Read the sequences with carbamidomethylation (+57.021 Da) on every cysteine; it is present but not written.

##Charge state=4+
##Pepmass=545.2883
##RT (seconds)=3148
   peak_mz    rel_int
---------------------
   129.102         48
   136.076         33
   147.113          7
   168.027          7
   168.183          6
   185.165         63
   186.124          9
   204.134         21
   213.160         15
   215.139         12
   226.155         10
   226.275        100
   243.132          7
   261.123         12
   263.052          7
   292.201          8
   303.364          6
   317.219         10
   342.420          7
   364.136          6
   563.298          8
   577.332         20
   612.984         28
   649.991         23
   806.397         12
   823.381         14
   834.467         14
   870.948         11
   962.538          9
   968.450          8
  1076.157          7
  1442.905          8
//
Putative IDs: {"VLEPKEEEVYQEKPYIGK": "very high, 99%"}
PTMs: none | Molecular formula: C100H156N22O32 | Monoisotopic mass: 2177.1256 Da | Mass error: -0.7 ppm | Share of listed intensity explained: 61% | From protein: 40S ribosomal protein S3 (CHLRE_02g102250v5, A0A2K3E2C7) | Position in protein: 167-184 | Taxon: Chlamydomonas reinhardtii | Residues the ladder does not order: V1-L2, P4-K5, E6-V9, E12-K13, P14-Y15
Peaks accounted for: 129.102 y(1)-H2O, 136.076 imm. Y, 147.113 y(1), 185.165 a(2), 186.124 y(2)-H2O, 204.134 y(2), 213.160 b(2), 215.139 internal LE-CO, 226.155 internal PK, 243.132 internal LE, 261.123 internal PY, 317.219 y(3), 563.298 y(9) 2+, 577.332 y(5), 612.984 y(15) 3+, 806.397 y(13) 2+, 834.467 y(7), 962.538 y(8)

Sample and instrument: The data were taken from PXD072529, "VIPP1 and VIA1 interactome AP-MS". The study's record names Synechocystis sp. PCC 6803 and Chlamydomonas reinhardtii. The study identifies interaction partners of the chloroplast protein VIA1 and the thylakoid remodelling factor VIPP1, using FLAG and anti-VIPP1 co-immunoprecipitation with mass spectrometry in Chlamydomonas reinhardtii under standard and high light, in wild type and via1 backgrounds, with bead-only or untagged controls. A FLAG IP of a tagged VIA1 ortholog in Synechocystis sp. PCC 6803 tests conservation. Experimental condition: extract: co-immunoprecipitation eluate, in-gel trypsin digest. Proteins were digested with trypsin. These are HCD spectra.